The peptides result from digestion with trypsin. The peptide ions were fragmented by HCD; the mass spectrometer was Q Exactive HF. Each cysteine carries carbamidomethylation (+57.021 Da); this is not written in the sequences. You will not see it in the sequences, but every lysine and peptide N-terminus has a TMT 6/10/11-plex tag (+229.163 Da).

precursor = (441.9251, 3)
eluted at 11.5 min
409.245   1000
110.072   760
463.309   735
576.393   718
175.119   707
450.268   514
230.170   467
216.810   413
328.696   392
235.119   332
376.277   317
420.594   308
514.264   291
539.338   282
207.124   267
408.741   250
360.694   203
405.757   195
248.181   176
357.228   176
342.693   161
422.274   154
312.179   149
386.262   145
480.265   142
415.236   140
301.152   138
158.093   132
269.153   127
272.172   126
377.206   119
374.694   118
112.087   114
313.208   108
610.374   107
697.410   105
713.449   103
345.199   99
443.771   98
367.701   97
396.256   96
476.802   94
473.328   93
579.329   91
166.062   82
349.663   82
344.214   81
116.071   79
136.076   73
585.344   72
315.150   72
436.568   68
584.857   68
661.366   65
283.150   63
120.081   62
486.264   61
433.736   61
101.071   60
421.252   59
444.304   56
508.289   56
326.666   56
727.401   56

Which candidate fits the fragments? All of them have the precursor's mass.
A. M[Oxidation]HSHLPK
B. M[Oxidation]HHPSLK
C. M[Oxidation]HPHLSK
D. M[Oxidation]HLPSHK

C

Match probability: 99%
Annotation: H immonium = 110.07, intact tag = 230.17, y4^2+ = 357.23, b4^2+ = 374.69, y1 = 376.28, b1 = 377.21, y5^2+ = 405.76, precursor-CH4SO^3+ = 420.59, b2-CH4SO = 450.27, y2 = 463.31, a2 = 486.26, b2 = 514.26, y3 = 576.39, y4 = 713.45